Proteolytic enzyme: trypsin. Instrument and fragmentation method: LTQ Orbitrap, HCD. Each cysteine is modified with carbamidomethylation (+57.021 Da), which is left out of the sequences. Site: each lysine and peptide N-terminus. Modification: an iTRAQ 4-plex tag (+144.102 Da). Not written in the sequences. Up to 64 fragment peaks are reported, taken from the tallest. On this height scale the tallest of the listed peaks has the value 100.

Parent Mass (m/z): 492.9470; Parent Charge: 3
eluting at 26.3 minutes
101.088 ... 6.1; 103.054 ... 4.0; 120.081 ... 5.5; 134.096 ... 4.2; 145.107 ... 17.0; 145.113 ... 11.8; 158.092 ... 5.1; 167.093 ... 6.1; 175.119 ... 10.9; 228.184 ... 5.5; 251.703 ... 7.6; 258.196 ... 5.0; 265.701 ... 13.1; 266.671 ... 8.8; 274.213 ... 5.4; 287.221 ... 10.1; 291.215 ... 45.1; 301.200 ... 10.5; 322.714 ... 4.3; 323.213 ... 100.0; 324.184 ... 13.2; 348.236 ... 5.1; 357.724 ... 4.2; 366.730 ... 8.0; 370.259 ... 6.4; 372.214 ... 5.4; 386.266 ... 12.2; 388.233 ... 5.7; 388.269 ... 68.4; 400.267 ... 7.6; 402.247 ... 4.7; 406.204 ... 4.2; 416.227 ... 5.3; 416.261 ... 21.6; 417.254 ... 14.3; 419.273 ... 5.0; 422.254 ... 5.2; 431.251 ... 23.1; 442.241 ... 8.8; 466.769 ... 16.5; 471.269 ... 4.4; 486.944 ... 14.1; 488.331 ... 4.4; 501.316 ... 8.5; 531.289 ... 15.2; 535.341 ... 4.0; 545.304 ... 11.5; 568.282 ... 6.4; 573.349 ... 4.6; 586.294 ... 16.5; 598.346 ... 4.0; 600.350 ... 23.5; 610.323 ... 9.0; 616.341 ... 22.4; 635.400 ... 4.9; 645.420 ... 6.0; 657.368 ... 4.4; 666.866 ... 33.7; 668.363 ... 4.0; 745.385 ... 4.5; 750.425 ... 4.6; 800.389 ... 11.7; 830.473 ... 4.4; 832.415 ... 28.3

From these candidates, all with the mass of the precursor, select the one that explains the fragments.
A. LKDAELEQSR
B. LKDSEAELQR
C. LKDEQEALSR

B, sequence LKDSEAELQR. Matched b and y fragment ions: 7 for A, 15 for B and 7 for C.

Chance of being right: 0.99
Annotated peaks: [(158.092, "y1-NH3"), (175.119, "y1"), (258.196, "b1"), (265.701, "b2++"), (323.213, "b3++"), (357.724, "b4-H2O++"), (366.730, "b4++"), (388.233, "internal-KD"), (416.261, "y3"), (431.251, "b5++"), (466.769, "b6++"), (486.944, "precursor-H2O+++"), (531.289, "b7++"), (545.304, "y4"), (610.323, "y9++"), (616.341, "y5"), (645.420, "b3"), (745.385, "y6"), (832.415, "y7")]